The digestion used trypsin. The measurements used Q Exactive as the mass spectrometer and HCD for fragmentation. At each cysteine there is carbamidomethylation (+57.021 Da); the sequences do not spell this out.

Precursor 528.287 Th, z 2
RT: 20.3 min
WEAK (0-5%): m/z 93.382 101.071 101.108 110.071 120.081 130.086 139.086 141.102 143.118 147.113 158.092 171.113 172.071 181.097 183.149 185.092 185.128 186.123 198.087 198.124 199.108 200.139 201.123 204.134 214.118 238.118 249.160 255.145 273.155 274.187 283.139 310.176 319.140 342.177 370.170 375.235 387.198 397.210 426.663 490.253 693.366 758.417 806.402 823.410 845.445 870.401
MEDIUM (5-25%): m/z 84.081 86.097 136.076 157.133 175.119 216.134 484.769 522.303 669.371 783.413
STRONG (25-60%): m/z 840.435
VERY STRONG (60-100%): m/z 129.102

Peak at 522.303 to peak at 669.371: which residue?
The residue mass of phenylalanine (F) is 147.068, which matches the gap of 147.068.

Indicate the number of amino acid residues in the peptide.
The peptide has 9 residues.

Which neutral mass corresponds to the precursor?
It is 1054.559 Da, since (m/z − 1.00728) × 2 gives that value.

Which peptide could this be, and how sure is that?
SKGNFFTVR (very high, 99%)

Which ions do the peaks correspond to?
175.119: y1 +R, 274.187: y2 +V, 375.235: y3 +T, 522.303: y4 +F, 669.371: y5 +F, 783.413: y6 +N, 840.435: y7 +G, 484.769: y8^2+ +K, 216.134: b2 +SK, 273.155: b3 +G, 387.198: b4 +N, 158.092: y1-17, 823.410: y7-17, 198.124: b2-18, 199.108: b2-17, 255.145: b3-18, 370.170: b4-17, 319.140: GNF internal, 84.081: imm. K-17, 101.108: imm. K, 120.081: imm. F